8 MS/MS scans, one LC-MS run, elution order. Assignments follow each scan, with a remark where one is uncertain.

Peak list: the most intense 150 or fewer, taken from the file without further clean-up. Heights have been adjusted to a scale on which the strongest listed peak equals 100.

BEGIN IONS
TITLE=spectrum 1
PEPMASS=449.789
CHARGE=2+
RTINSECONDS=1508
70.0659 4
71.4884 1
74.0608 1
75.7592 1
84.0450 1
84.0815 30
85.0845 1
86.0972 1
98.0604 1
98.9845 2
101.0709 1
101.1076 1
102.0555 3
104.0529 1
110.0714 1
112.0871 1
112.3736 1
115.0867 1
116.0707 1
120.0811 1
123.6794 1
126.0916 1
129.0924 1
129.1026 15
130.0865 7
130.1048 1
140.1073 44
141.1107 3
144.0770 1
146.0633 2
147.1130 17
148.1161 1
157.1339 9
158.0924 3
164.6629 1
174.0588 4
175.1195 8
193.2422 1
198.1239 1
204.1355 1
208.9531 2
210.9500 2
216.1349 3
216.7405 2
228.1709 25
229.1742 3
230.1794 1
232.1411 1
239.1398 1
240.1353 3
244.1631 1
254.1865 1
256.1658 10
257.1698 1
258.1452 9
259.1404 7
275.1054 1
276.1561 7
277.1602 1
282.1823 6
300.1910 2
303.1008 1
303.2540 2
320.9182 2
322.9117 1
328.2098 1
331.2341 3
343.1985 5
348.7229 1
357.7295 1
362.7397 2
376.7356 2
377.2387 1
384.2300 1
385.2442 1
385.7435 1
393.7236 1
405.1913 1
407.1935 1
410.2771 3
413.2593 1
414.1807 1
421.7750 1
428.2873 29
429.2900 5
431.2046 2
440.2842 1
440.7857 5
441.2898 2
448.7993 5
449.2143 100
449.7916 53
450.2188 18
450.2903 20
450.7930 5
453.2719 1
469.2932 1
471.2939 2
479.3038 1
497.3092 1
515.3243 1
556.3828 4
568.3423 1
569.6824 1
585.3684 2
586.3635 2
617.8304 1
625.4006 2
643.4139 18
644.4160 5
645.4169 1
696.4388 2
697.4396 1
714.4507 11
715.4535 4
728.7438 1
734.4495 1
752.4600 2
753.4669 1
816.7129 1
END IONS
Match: K[+56.0262]ASKPK[+56.0262]K [probable]
Bond coverage: 6 of 6
Taxon: Homo sapiens
Annotated peaks: 70.0659 -> imm. P; 84.0815 -> imm. K-NH3; 85.0845 -> imm. K-NH3+i; 101.1076 -> imm. K; 129.1026 -> y1-H2O; 130.0865 -> y1-NH3; 130.1048 -> y1-H2O+i; 147.1130 -> y1; 148.1161 -> y1+i; 157.1339 -> a1; 198.1239 -> internal-SK-H2O; 216.1349 -> internal-SK; 228.1709 -> a2; 229.1742 -> a2+i; 230.1794 -> a2+2i; 239.1398 -> b2-NH3; 254.1865 -> internal-PK[+56.0262]-CO; 256.1658 -> b2; 257.1698 -> b2+i; 282.1823 -> internal-PK[+56.0262]; 331.2341 -> y2; 343.1985 -> b3; 348.7229 -> y6-H2O^2; 357.7295 -> y6^2; 376.7356 -> b6^2; 377.2387 -> b6^2+i; 410.2771 -> y3-H2O; 428.2873 -> y3; 429.2900 -> y3+i; 440.7857 -> precursor-H2O^2; 441.2898 -> precursor-H2O^2+i; 449.7916 -> precursor^2; 450.2903 -> precursor^2+i; 450.7930 -> precursor^2+2i; 471.2939 -> b4; 497.3092 -> internal-SKPK[+56.0262]; 556.3828 -> y4; 568.3423 -> b5; 625.4006 -> y5-H2O; 643.4139 -> y5; 644.4160 -> y5+i; 645.4169 -> y5+2i; 696.4388 -> y6-H2O; 697.4396 -> y6-H2O+i; 714.4507 -> y6; 715.4535 -> y6+i; 734.4495 -> b6-H2O; 752.4600 -> b6; 753.4669 -> b6+i

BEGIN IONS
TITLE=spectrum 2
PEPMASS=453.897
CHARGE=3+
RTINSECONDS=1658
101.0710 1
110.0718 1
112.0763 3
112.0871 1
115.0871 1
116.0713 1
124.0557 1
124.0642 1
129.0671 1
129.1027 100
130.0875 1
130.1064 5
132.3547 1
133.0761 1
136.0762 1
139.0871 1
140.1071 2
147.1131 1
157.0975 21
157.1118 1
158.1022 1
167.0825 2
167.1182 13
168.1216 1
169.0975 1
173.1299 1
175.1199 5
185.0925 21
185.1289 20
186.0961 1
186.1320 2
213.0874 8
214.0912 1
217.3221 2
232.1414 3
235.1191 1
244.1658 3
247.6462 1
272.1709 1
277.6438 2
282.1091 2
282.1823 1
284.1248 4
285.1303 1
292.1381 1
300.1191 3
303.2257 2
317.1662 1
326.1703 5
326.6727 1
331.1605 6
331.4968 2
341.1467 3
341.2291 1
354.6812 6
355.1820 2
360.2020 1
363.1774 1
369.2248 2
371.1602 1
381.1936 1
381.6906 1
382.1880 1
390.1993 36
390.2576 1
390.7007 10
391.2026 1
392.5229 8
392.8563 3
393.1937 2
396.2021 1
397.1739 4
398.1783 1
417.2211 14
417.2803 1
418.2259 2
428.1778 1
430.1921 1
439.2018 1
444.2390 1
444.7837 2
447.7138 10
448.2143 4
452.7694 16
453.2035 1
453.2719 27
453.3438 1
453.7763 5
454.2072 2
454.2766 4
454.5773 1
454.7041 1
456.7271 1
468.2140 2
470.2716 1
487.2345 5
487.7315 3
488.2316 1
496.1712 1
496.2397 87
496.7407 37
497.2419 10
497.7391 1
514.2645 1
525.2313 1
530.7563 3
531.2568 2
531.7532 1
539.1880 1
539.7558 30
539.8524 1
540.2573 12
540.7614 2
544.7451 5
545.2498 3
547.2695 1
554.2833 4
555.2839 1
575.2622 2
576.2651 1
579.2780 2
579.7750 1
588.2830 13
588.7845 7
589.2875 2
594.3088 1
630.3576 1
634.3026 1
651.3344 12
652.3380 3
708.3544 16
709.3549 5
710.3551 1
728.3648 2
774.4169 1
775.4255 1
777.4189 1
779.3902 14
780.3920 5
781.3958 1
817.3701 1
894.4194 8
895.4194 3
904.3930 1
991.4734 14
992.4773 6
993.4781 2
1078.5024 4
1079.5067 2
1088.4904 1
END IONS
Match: K[+56.0262]PSPDAGPHGQGR [likely]; alternatively [+56.0262]-KPSPDAGPHGQGR [unlikely]
Taxon: Homo sapiens
Annotated peaks (best match): 101.0710 -> imm. Q; 110.0718 -> imm. H; 112.0871 -> imm. R-NH3; 129.0671 -> internal-AG; 157.0975 -> internal-PS-CO; 158.1022 -> internal-PS-CO+i; 167.0825 -> internal-PS-H2O; 175.1199 -> y1; 185.0925 -> internal-PS; 186.0961 -> internal-PS+i; 213.0874 -> internal-PD; 214.0912 -> internal-PD+i; 232.1414 -> y2; 235.1191 -> internal-PH; 277.6438 -> y5^2; 282.1091 -> internal-SPD-H2O; 282.1823 -> b2; 284.1248 -> internal-PDA; 285.1303 -> internal-PDA+i; 300.1191 -> internal-SPD; 326.1703 -> y6^2; 326.6727 -> y6^2+i; 331.1605 -> y10^3; 331.4968 -> y10^3+i; 341.1467 -> internal-PDAG; 354.6812 -> y7^2; 355.1820 -> y7^2+i; 360.2020 -> y3; 363.1774 -> internal-AGPH; 381.6906 -> y8-NH3^2; 390.1993 -> y8^2; 390.7007 -> y8^2+i; 391.2026 -> y8^2+2i; 392.5229 -> y12^3; 392.8563 -> y12^3+i; 393.1937 -> y12^3+2i; 397.1739 -> internal-PSPD; 398.1783 -> internal-PSPD+i; 417.2211 -> y4; 418.2259 -> y4+i; 439.2018 -> y9-NH3^2; 447.7138 -> y9^2; 448.2143 -> y9^2+i; 487.2345 -> y10-H2O^2; 487.7315 -> y10-H2O^2+i; 488.2316 -> y10-H2O^2+2i; 496.2397 -> y10^2; 496.7407 -> y10^2+i; 497.2419 -> y10^2+2i; 497.7391 -> y10^2+3i; 525.2313 -> internal-PSPDAG; 530.7563 -> y11-H2O^2; 531.2568 -> y11-H2O^2+i; 539.7558 -> y11^2; 540.2573 -> y11^2+i; 540.7614 -> y11^2+2i; 554.2833 -> y5; 555.2839 -> y5+i; 575.2622 -> internal-PDAGPH; 576.2651 -> internal-PDAGPH+i; 579.2780 -> y12-H2O^2; 579.7750 -> y12-H2O^2+i; 588.2830 -> y12^2; 588.7845 -> y12^2+i; 589.2875 -> y12^2+2i; 634.3026 -> y6-NH3; 651.3344 -> y6; 652.3380 -> y6+i; 708.3544 -> y7; 709.3549 -> y7+i; 710.3551 -> y7+2i; 779.3902 -> y8; 780.3920 -> y8+i; 781.3958 -> y8+2i; 894.4194 -> y9; 895.4194 -> y9+i; 991.4734 -> y10; 992.4773 -> y10+i; 993.4781 -> y10+2i; 1078.5024 -> y11; 1079.5067 -> y11+i

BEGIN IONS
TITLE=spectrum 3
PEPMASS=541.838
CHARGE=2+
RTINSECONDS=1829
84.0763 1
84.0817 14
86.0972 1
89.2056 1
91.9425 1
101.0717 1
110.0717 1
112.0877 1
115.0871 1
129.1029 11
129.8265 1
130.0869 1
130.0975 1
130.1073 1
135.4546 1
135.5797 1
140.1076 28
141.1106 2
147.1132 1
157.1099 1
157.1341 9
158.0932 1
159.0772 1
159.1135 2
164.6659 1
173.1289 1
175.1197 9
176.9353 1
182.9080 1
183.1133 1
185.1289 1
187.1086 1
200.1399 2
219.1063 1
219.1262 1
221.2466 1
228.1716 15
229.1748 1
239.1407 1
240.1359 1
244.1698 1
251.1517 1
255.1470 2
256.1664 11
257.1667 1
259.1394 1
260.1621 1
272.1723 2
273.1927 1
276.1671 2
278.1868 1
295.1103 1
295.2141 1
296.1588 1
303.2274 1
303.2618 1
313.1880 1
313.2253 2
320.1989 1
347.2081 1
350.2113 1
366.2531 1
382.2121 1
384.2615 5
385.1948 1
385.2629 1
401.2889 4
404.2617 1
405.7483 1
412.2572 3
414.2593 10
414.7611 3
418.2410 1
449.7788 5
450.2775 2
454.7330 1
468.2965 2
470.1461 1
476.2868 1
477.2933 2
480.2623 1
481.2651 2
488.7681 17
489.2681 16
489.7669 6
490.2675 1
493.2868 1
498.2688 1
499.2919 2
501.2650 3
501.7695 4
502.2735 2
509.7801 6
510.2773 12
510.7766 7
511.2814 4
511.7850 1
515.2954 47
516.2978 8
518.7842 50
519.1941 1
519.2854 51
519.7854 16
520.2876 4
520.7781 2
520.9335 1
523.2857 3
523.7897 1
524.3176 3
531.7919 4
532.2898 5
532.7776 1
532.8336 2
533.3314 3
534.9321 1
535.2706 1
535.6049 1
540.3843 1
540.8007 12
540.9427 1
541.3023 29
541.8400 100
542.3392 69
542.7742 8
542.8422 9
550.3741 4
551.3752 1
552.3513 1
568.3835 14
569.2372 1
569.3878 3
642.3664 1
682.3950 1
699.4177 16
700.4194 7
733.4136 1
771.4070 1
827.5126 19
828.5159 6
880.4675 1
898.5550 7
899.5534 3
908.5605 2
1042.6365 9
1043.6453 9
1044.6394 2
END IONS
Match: K[+56.0262]AKK[+56.0262]PAATR [likely]; alternatively [+56.0262]-KAKK[+56.0262]PAATR [unlikely]
Taxon: Homo sapiens
Annotated peaks (best match): 84.0817 -> imm. K-NH3; 112.0877 -> imm. R-NH3; 157.1099 -> y1-H2O; 157.1341 -> a1; 158.0932 -> y1-NH3; 175.1197 -> y1; 228.1716 -> a2; 229.1748 -> a2+i; 239.1407 -> b2-NH3; 240.1359 -> internal-PAA; 256.1664 -> b2; 259.1394 -> y2-NH3; 276.1671 -> y2; 347.2081 -> y3; 350.2113 -> y6^2; 366.2531 -> b3-H2O; 384.2615 -> b3; 385.2629 -> b3+i; 404.2617 -> b7^2; 405.7483 -> y7-NH3^2; 414.2593 -> y7^2; 414.7611 -> y7^2+i; 418.2410 -> y4; 449.7788 -> y8^2; 450.2775 -> y8^2+i; 498.2688 -> y5-NH3; 515.2954 -> y5; 516.2978 -> y5+i; 532.8336 -> precursor-H2O^2; 533.3314 -> precursor-NH3^2; 541.8400 -> precursor^2; 542.3392 -> precursor^2+i; 542.8422 -> precursor^2+2i; 550.3741 -> b4-H2O; 551.3752 -> b4-H2O+i; 568.3835 -> b4; 569.3878 -> b4+i; 682.3950 -> y6-NH3; 699.4177 -> y6; 700.4194 -> y6+i; 827.5126 -> y7; 828.5159 -> y7+i; 898.5550 -> y8; 899.5534 -> y8+i; 908.5605 -> b8

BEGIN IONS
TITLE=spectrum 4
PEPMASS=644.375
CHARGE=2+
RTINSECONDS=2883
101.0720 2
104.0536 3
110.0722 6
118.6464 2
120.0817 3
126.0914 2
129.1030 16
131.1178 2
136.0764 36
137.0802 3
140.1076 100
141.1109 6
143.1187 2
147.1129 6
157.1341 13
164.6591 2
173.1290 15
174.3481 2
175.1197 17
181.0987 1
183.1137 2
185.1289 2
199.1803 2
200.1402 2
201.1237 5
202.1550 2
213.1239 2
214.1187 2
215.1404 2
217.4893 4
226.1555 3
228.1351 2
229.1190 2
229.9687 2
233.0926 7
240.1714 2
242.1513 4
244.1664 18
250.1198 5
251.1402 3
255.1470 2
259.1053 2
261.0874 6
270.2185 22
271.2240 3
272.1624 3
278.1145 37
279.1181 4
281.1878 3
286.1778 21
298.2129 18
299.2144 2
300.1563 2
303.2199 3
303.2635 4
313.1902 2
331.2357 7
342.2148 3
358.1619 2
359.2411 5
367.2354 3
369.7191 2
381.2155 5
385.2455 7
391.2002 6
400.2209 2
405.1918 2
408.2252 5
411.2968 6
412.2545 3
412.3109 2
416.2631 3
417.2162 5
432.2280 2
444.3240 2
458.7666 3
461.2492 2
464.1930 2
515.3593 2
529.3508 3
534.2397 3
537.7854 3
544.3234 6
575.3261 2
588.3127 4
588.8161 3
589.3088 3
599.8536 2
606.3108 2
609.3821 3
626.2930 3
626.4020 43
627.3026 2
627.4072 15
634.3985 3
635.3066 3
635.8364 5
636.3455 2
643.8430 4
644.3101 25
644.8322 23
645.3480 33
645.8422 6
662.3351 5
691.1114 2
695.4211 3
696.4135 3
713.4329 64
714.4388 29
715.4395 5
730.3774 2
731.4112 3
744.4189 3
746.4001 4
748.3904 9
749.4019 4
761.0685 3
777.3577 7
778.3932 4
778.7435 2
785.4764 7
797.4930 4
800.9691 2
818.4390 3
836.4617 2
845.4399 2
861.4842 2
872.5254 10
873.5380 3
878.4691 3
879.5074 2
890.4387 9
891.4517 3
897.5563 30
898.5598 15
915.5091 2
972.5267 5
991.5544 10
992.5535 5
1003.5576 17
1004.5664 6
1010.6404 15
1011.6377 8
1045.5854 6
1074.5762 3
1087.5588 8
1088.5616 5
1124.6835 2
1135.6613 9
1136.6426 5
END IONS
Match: YNLK[+56.0262]SPAVK[+56.0262]R [probable]
Bond coverage: 8 of 9
Taxon: Homo sapiens
Annotated peaks: 136.0764 -> imm. Y; 137.0802 -> imm. Y+i; 175.1197 -> y1; 250.1198 -> a2; 261.0874 -> b2-NH3; 278.1145 -> b2; 279.1181 -> b2+i; 342.2148 -> y2-NH3; 359.2411 -> y2; 367.2354 -> internal-LK[+56.0262]S-H2O; 385.2455 -> internal-LK[+56.0262]S; 391.2002 -> b3; 412.2545 -> internal-NLK[+56.0262]; 529.3508 -> y4; 575.3261 -> b4; 626.4020 -> y5; 627.4072 -> y5+i; 695.4211 -> y6-H2O; 696.4135 -> y6-NH3; 713.4329 -> y6; 714.4388 -> y6+i; 715.4395 -> y6+2i; 897.5563 -> y7; 898.5598 -> y7+i; 1010.6404 -> y8; 1011.6377 -> y8+i; 1124.6835 -> y9

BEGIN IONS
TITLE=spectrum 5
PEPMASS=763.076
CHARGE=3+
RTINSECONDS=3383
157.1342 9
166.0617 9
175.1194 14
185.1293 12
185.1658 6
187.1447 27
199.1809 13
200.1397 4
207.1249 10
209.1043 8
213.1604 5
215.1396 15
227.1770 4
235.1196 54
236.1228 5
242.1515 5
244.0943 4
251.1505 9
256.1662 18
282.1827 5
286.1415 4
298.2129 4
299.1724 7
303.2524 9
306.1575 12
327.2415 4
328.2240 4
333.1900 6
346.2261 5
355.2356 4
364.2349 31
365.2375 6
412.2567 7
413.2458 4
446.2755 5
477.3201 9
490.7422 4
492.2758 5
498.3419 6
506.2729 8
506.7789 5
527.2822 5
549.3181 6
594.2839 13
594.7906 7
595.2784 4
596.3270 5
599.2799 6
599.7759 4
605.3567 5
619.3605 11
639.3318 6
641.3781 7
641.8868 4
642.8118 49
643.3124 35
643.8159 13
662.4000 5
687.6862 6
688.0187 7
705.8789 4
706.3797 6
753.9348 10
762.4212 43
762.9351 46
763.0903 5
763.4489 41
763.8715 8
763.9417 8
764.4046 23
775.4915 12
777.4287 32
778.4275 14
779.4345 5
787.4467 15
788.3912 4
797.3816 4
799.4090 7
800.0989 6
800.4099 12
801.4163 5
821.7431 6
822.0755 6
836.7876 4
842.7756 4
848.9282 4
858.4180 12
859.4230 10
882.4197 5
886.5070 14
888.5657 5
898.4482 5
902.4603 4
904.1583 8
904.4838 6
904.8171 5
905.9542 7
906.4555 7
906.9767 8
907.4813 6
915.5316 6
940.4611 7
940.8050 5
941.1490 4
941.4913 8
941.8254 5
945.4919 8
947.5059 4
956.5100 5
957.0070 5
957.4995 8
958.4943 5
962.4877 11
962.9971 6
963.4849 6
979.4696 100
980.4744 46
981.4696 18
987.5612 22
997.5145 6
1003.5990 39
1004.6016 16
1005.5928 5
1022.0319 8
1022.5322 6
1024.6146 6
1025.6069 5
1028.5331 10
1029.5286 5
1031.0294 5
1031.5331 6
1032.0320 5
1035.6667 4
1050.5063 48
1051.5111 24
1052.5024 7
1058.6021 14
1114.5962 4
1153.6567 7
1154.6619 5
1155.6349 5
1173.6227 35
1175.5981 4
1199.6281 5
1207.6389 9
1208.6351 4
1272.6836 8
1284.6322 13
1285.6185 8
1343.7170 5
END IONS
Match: LIHLNK[+56.0262]IDPHAPNEMLYGR [probable]
Bond coverage: 14 of 18
Taxon: Homo sapiens
Annotated peaks: 175.1194 -> y1; 199.1809 -> a2; 227.1770 -> b2; 306.1575 -> internal-PHA; 346.2261 -> b3-H2O; 364.2349 -> b3; 365.2375 -> b3+i; 412.2567 -> internal-LNK[+56.0262]; 477.3201 -> b4; 527.2822 -> internal-NK[+56.0262]ID; 549.3181 -> internal-HLNK[+56.0262]; 594.2839 -> y10^2; 594.7906 -> y10^2+i; 619.3605 -> b10^2; 639.3318 -> y5; 642.8118 -> y11^2; 643.3124 -> y11^2+i; 643.8159 -> y11^2+2i; 687.6862 -> y17^3; 688.0187 -> y17^3+i; 775.4915 -> b6; 848.9282 -> y14^2; 882.4197 -> y7; 888.5657 -> b7; 905.9542 -> y15^2; 906.4555 -> y15^2+i; 962.4877 -> y16^2; 962.9971 -> y16^2+i; 979.4696 -> y8; 980.4744 -> y8+i; 981.4696 -> y8+2i; 1003.5990 -> b8; 1004.6016 -> b8+i; 1022.0319 -> y17-H2O^2; 1022.5322 -> y17-H2O^2+i; 1028.5331 -> b17^2; 1031.0294 -> y17^2; 1031.5331 -> y17^2+i; 1032.0320 -> y17^2+2i; 1050.5063 -> y9; 1051.5111 -> y9+i; 1284.6322 -> y11

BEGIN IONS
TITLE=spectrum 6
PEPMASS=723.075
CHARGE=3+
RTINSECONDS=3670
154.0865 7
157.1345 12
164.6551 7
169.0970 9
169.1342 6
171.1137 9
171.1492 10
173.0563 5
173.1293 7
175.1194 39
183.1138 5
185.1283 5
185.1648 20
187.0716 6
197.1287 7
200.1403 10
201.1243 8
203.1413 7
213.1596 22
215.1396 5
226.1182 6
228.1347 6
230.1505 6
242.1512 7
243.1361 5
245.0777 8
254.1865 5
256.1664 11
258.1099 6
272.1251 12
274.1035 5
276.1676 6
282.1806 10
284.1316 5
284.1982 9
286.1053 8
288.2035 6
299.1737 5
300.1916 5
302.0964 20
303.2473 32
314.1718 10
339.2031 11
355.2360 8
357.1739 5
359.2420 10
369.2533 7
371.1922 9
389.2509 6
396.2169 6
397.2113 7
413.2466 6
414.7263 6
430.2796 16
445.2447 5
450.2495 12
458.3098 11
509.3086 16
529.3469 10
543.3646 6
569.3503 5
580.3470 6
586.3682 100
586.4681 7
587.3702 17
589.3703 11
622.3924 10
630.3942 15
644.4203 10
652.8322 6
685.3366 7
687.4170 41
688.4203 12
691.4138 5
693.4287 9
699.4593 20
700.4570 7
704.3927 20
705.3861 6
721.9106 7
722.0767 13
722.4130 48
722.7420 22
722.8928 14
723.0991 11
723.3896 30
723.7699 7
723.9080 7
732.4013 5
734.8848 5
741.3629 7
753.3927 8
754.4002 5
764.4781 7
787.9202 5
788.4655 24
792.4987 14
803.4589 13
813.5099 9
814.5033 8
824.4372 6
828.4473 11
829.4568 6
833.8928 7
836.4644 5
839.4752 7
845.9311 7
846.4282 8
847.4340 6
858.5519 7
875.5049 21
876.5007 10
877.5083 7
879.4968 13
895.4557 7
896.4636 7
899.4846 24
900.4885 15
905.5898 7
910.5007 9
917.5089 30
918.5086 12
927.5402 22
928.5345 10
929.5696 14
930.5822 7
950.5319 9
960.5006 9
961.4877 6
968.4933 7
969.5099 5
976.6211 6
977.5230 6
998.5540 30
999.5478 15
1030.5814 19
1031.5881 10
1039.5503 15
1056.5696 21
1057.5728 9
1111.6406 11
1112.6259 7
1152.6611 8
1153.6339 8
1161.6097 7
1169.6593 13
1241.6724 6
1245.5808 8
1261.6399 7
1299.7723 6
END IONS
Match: TKLDGEK[+56.0262]AVLENNLGAAVLR [probable]
Bond coverage: 12 of 19
Taxon: Homo sapiens
Annotated peaks: 175.1194 -> y1; 230.1505 -> b2; 242.1512 -> internal-LGA; 284.1982 -> internal-AVL; 288.2035 -> y2; 299.1737 -> internal-GAAV; 302.0964 -> internal-DGE; 355.2360 -> internal-K[+56.0262]AV; 371.1922 -> internal-GEK[+56.0262]; 414.7263 -> b7^2; 450.2495 -> b8^2; 458.3098 -> y4; 529.3469 -> y5; 586.3682 -> y6; 587.3702 -> y6+i; 699.4593 -> y7; 700.4570 -> y7+i; 734.8848 -> b13^2; 828.4473 -> b7; 829.4568 -> b7+i; 899.4846 -> b8; 900.4885 -> b8+i; 927.5402 -> y9; 998.5540 -> b9; 1039.5503 -> y10-NH3; 1111.6406 -> b10; 1169.6593 -> y11

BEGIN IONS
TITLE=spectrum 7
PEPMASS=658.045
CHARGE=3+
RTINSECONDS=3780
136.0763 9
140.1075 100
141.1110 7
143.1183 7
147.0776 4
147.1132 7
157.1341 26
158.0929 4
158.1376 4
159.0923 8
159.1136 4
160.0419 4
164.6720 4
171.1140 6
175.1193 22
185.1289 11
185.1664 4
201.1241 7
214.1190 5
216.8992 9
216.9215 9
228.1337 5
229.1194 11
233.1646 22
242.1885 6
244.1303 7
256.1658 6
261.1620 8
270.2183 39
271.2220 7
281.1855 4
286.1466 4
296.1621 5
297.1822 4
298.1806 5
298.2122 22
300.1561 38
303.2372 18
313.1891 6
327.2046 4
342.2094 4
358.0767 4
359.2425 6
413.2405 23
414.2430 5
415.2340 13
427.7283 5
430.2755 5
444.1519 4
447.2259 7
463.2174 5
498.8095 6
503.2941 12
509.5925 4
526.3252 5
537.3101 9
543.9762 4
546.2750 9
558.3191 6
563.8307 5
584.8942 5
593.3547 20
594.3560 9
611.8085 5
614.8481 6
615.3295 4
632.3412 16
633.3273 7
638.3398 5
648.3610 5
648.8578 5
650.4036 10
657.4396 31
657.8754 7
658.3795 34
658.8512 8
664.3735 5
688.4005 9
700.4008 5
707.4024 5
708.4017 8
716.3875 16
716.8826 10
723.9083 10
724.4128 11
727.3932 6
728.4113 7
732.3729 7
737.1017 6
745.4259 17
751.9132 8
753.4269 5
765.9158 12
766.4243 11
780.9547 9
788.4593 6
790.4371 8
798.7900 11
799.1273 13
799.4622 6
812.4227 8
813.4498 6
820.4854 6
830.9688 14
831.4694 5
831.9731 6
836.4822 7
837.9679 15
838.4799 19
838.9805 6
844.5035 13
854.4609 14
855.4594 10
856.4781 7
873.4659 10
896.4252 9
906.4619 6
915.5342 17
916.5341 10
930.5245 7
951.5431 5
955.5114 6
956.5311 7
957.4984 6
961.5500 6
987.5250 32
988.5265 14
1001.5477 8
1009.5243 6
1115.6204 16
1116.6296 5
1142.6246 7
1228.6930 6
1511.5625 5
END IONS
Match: LK[+56.0262]DLAFLKNQLESLQR [probable]
Bond coverage: 12 of 15
Taxon: Homo sapiens
Annotated peaks: 158.0929 -> y1-NH3; 175.1193 -> y1; 270.2183 -> a2; 271.2220 -> a2+i; 281.1855 -> b2-NH3; 286.1466 -> y2-NH3; 298.2122 -> b2; 300.1561 -> internal-DLA; 413.2405 -> b3; 414.2430 -> b3+i; 447.2259 -> internal-DLAF; 503.2941 -> y4; 526.3252 -> b4; 558.3191 -> y9^2; 614.8481 -> y10^2; 632.3412 -> y5; 688.4005 -> y11^2; 723.9083 -> y12^2; 724.4128 -> y12^2+i; 727.3932 -> b6-NH3; 745.4259 -> y6; 837.9679 -> y14^2; 873.4659 -> y7; 987.5250 -> y8; 988.5265 -> y8+i; 1115.6204 -> y9; 1116.6296 -> y9+i; 1228.6930 -> y10

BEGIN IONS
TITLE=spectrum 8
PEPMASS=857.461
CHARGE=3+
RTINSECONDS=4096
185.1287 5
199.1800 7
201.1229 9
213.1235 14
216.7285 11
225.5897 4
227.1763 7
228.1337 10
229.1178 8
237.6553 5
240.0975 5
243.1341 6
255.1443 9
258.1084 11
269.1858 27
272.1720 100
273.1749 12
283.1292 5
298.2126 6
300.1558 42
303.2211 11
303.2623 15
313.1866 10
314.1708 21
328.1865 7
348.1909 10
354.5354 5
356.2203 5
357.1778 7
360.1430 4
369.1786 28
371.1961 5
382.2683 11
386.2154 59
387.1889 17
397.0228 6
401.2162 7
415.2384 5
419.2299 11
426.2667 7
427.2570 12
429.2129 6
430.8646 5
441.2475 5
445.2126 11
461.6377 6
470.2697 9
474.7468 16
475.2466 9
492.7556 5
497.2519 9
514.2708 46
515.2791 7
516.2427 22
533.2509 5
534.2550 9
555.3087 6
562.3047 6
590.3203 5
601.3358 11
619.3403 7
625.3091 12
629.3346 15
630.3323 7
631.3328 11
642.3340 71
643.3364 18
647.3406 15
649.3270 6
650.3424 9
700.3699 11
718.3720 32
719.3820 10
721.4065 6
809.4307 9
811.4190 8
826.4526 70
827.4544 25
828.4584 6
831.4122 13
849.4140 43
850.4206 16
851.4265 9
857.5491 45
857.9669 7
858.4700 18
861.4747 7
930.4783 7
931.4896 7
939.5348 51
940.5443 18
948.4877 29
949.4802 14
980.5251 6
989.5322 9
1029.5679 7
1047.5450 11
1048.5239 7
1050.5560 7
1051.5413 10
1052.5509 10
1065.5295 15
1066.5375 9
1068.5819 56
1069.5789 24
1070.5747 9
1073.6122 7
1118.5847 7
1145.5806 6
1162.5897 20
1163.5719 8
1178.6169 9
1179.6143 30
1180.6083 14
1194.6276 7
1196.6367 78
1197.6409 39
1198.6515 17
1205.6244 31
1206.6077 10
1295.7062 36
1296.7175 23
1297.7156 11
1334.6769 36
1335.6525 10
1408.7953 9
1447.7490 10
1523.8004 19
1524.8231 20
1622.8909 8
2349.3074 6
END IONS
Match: DK[+56.0262]SFLAMVVDIVQELK[+56.0262]QQNPR [probable]
Bond coverage: 18 of 20
Taxon: Homo sapiens
Annotated peaks: 185.1287 -> internal-LA; 201.1229 -> internal-DI-CO; 228.1337 -> internal-VQ; 229.1178 -> internal-DI; 240.0975 -> internal-QE-H2O; 243.1341 -> internal-EL; 255.1443 -> y2-NH3; 258.1084 -> internal-QE; 272.1720 -> y2; 273.1749 -> y2+i; 283.1292 -> b2-NH3; 298.2126 -> internal-LK[+56.0262]; 300.1558 -> b2; 313.1866 -> internal-K[+56.0262]Q; 314.1708 -> internal-VVD; 328.1865 -> internal-VDI; 348.1909 -> internal-SFL; 357.1778 -> internal-VQE; 369.1786 -> b3-H2O; 386.2154 -> y3; 387.1889 -> b3; 401.2162 -> internal-K[+56.0262]SF-H2O; 415.2384 -> internal-LAMV; 419.2299 -> internal-K[+56.0262]SF; 427.2570 -> internal-ELK[+56.0262]; 441.2475 -> internal-K[+56.0262]QQ; 445.2126 -> internal-MVVD; 470.2697 -> y7^2; 474.7468 -> b8^2; 475.2466 -> b8^2+i; 497.2519 -> y4-NH3; 514.2708 -> y4; 515.2791 -> y4+i; 516.2427 -> b4-H2O; 534.2550 -> b4; 590.3203 -> y9-NH3^2; 619.3403 -> a5; 625.3091 -> y5-NH3; 629.3346 -> b5-H2O; 630.3323 -> b5-H2O+i; 642.3340 -> y5; 643.3364 -> y5+i; 647.3406 -> b5; 700.3699 -> b6-H2O; 718.3720 -> b6; 719.3820 -> b6+i; 809.4307 -> y6-NH3; 826.4526 -> y6; 827.4544 -> y6+i; 828.4584 -> y6+2i; 831.4122 -> b7-H2O; 849.4140 -> b7; 850.4206 -> b7+i; 851.4265 -> b7+2i; 861.4747 -> y14^2; 930.4783 -> b8-H2O; 931.4896 -> b8-H2O+i; 939.5348 -> y7; 940.5443 -> y7+i; 948.4877 -> b8; 1047.5450 -> b9; 1050.5560 -> y8-H2O; 1051.5413 -> y8-NH3; 1052.5509 -> y8-NH3+i; 1068.5819 -> y8; 1069.5789 -> y8+i; 1070.5747 -> y8+2i; 1162.5897 -> b10; 1178.6169 -> y9-H2O; 1179.6143 -> y9-NH3; 1180.6083 -> y9-NH3+i; 1196.6367 -> y9; 1197.6409 -> y9+i; 1198.6515 -> y9+2i; 1295.7062 -> y10; 1296.7175 -> y10+i; 1297.7156 -> y10+2i; 1408.7953 -> y11; 1523.8004 -> y12; 1622.8909 -> y13

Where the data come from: The origin of the sample is Homo sapiens. The study asks how pediatric glioma histone H3.3 mutations (K27M, G34R, G34V) affect histone modifications alongside aberrant DNA repair. U2OS cells expressing SNAP-tagged wild-type or mutant H3.3 were extracted, and histone bands were profiled for post-translational modifications by label-free LC-MS/MS, with solvent blanks included. Enzyme used for proteolysis: trypsin. Run on Q Exactive HF, fragmented with HCD.